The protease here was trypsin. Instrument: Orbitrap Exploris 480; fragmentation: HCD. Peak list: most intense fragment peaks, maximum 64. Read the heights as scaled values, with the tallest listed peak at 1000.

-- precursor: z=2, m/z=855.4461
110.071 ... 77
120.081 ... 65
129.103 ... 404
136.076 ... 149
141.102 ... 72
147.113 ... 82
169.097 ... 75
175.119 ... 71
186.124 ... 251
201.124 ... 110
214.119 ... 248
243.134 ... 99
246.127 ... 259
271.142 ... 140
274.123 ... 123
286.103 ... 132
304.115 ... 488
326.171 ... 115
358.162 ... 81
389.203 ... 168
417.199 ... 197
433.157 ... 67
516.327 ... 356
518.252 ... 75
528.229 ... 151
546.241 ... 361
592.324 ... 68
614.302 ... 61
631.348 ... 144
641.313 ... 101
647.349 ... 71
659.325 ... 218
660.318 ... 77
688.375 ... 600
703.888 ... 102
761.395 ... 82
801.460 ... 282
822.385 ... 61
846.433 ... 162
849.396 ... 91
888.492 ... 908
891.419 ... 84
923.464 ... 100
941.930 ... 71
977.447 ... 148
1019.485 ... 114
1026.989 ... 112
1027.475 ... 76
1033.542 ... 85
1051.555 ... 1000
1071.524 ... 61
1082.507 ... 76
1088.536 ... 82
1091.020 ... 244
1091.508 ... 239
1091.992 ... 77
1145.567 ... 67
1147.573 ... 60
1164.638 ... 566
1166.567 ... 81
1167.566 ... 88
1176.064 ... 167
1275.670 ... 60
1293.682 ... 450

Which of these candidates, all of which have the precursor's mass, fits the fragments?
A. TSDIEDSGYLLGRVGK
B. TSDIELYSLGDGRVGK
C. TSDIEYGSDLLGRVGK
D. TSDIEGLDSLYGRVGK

B.

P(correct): 0.99
Peaks accounted for: y1-H2O at 129.103, imm Y at 136.076, y1 at 147.113, y2-H2O at 186.124, SL internal at 201.124, IE internal at 243.134, b3-H2O at 286.103, b3 at 304.115, DIE internal at 358.162, a4 at 389.203, b4 at 417.199, y5 at 516.327, b5-H2O at 528.229, b5 at 546.241, y6 at 631.348, b6-H2O at 641.313, y12^2+ at 647.349, b6 at 659.325, y7 at 688.375, y13^2+ at 703.888, y14^2+ at 761.395, y8 at 801.460, b7 at 822.385, prec-H2O^2+ at 846.433, y9 at 888.492, b8-H2O at 891.419, y10-H2O at 1033.542, y10 at 1051.555, y11 at 1164.638, y12-H2O at 1275.670, y12 at 1293.682